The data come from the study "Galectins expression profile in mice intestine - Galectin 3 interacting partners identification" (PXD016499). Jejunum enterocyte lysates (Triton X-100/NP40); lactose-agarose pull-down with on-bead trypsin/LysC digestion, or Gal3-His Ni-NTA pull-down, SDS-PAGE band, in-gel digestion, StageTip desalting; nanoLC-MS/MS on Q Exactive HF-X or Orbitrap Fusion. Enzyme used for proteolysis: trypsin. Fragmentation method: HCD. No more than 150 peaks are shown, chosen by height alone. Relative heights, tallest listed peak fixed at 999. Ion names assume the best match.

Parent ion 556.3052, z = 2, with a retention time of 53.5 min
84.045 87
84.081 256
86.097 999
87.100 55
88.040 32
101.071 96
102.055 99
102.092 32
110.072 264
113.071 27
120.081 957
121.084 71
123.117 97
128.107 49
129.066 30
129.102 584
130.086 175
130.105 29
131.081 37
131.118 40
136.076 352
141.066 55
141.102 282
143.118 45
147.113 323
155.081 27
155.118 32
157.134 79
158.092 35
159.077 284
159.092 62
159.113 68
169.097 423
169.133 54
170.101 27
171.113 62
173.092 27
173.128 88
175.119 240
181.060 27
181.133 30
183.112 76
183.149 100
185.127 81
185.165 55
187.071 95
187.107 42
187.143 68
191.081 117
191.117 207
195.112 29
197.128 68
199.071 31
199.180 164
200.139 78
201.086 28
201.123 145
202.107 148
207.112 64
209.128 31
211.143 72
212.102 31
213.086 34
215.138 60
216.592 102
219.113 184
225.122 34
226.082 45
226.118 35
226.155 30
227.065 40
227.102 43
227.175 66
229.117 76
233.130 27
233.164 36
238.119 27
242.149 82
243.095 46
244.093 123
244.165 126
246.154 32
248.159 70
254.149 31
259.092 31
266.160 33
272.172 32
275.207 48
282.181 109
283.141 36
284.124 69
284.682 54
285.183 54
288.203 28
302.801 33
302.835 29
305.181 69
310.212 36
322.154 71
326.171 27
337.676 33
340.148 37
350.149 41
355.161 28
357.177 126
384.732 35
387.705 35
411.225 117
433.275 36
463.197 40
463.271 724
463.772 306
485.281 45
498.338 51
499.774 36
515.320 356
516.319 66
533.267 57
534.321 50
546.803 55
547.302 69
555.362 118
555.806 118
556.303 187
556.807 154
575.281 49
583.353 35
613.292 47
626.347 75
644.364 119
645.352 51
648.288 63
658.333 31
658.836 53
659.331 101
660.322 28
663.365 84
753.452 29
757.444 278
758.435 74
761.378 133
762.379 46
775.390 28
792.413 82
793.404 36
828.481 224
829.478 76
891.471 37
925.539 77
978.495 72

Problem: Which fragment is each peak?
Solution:
y1 +K	147.11
y2 +T	248.16
y3 +G	305.18
y5 +PL	515.32
y6 +E	644.36
y7 +L	757.44
y8 +A	828.48
y9 +P	925.54
y9++	463.27
b2 +DA	187.07
b3 +P	284.12
b4 +A	355.16
y1-H2O	129.10
y1-NH3	130.09
y6-H2O	626.35
a1	88.04
a2	159.08
parent-H2O++	547.30
parent++	556.30
PAL internal	282.18
PALE internal	411.23
imm E-H2O	84.05
imm K-NH3	84.08
imm L/I	86.10
imm E	102.06
imm L/I isotope	87.10
y1-H2O isotope	130.11
y9++ isotope	463.77
y5 isotope	516.32
parent++ isotope	556.81
y8 isotope	829.48

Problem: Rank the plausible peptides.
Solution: DAPALEPLGTK
Certainty: very strong, 99%

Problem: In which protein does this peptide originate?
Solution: Crystallin beta-gamma domain containing 2 (Crybg2, A0A2I3BQG2), residues 1084 to 1094.

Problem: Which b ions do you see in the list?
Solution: b2, b3 and b4.

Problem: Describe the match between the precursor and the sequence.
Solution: The expected m/z is 556.3033, making the error +3.4 ppm.

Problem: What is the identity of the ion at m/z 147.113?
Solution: The ion observed at m/z 147.113 is y1. It represents the last residue (K), charge 1+.